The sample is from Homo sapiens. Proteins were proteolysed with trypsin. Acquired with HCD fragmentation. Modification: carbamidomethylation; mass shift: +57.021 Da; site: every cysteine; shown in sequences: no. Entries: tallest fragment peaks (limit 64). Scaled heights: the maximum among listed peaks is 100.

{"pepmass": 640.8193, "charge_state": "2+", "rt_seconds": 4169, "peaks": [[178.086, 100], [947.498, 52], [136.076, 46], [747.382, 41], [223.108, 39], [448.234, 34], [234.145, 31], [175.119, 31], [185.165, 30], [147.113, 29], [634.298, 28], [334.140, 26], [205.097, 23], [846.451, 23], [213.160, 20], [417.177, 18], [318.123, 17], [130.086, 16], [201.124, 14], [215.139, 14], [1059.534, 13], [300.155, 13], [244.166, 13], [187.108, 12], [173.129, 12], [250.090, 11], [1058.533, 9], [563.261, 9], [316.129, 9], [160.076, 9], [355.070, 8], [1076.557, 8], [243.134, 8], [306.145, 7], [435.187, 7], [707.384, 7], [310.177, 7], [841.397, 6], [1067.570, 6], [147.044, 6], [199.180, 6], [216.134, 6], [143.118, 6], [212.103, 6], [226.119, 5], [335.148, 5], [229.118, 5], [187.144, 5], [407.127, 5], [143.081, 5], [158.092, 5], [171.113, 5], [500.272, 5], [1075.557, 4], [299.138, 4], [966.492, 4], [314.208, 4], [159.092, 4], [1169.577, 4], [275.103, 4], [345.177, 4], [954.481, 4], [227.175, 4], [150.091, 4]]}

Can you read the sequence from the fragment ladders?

The precursor ion (m/z 640.8193, charge 2+) has a neutral mass of 1279.624 Da.

y ions in order from the C-terminus, measured from water plus a proton (19.018):
y1 175.119: +156.101 = R
y2 335.148: +160.029 = C(+57.02)
y3 448.234: +113.086 = L/I
y4 563.261: +115.027 = D
y5 634.298: +71.037 = A
y6 747.382: +113.084 = L/I
y7 846.451: +99.069 = V
y8 947.498: +101.047 = T
y9 1075.557: +128.059 = Q
Mass difference, last y ion to MH+: 205.07 = Y with the terminal +42.01

Start at 1.007 (a proton) and follow the b series from the N-terminus:
b2 334.140: +333.133 = maybe F + W, or M(+15.99) + W; order not shown
b3 435.187: +101.047 = T

matched_peptide = (+42.01)-YQTVIADICR; calculated_mass = 1279.623 Da. Caveat: nothing in these steps tells L from I.

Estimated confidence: 0.99
Peak identities: {"immonium Y": 136.076, "y1-NH3": 158.092, "TV-CO internal": 173.129, "y1": 175.119, "a1": 178.086, "VI-CO internal": 185.165, "TV internal": 201.124, "VI internal": 213.160, "DI internal": 229.118, "IAD internal": 300.155, "a2": 306.145, "TVI internal": 314.208, "b2-H2O": 316.129, "y2-NH3": 318.123, "b2": 334.140, "y2": 335.148, "b3-H2O": 417.177, "b3": 435.187, "y3": 448.234, "y4": 563.261, "y5": 634.298, "y6": 747.382, "y7": 846.451, "y8": 947.498, "y9-NH3": 1058.533, "y9": 1075.557}